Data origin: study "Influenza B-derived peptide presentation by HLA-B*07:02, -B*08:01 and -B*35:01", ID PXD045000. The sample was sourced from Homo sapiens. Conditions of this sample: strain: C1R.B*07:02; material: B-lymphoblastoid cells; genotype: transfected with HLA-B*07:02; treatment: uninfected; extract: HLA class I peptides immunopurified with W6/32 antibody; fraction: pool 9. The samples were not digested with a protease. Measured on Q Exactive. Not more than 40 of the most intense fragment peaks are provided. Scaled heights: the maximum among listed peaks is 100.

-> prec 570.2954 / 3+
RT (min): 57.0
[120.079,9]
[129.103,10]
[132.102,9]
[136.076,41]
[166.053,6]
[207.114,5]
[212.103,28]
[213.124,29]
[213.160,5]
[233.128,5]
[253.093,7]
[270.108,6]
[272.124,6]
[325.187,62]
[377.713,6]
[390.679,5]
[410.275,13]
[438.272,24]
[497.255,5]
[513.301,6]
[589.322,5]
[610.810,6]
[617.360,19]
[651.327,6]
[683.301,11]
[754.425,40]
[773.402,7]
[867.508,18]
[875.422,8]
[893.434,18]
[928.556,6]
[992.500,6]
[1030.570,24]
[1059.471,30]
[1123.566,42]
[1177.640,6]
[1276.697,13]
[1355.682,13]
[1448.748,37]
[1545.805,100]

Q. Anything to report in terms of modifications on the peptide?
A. No.

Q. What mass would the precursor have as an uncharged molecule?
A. 1707.864 Da, i.e. (m/z − 1.00728) × 3.

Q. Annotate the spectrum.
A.
  617.36 y5
  754.43 y6
  377.71 y6^2
  867.51 y7
  1030.57 y8
  1177.64 y9
  589.32 y9^2
  1276.70 y10
  1545.81 y13
  773.40 y13^2
  1448.75 b12
  513.30 y4-17
  233.13 a2
  270.11 internal-PGD
  272.12 internal-GDV
  120.08 imm. F
  136.08 imm. Y

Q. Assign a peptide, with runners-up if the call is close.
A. YPGDVFYLHSRLLE, probability 99%